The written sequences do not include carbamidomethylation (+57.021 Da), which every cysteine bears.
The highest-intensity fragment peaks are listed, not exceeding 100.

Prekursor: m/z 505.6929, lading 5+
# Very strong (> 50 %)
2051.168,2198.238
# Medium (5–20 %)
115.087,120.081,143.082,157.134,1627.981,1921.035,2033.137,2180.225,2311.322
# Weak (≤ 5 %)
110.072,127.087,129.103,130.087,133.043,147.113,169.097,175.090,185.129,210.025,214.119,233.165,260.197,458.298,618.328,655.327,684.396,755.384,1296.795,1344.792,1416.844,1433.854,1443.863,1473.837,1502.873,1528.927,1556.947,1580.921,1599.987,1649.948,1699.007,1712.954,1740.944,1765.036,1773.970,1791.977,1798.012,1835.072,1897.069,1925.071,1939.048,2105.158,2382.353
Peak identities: y19 2198.24 | y18 2051.17 | y20 2311.32 | a2 115.09 | b2 143.08 | AI-CO internal 157.13 | y19-H2O 2180.23 | immonium F 120.08 | y13 1473.84 | y21 2382.35 | AI internal 185.13 | y4 458.30 | immonium H 110.07 | y16 1798.01 | y1-H2O 129.10 | y5 618.33 | y1 147.11 | y6 755.38 | b3 214.12 | y1-NH3 130.09 | y2 260.20 | immonium C(cam) 133.04 | y18(3+) 684.40
Best match: AAAIFPRPVQGPLRPVVHCPTIK
Conf.: 99%
PTMs: only the fixed ones | Theoretical neutral mass: 2523.4260 Da | Explained intensity: 77% | Backbone bonds with an ion: 11 of 22 | Source protein: 60S ribosomal protein L13 (ACA1_059460, L8GVI2) | Protein positions: 42-64 | Measured neutral mass: 2523.428 Da | Residues whose order the peaks leave open: P6-R7, P8-Q10, G11-V17, P20-T21

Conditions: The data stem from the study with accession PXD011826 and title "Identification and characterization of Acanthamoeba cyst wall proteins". Sample origin: Acanthamoeba castellanii str. Neff. Cysts bead-beaten, cyst walls purified on Percoll gradient and membrane filtration, reduced, alkylated, trypsin or chymotrypsin digestion; C18 nanoUPLC, 2-40% ACN gradient 40 or 90 min, Q Exactive or Q Exactive HF, data-dependent. Sample details: strain: Neff; material: purified mature cyst walls. The digest was prepared with trypsin.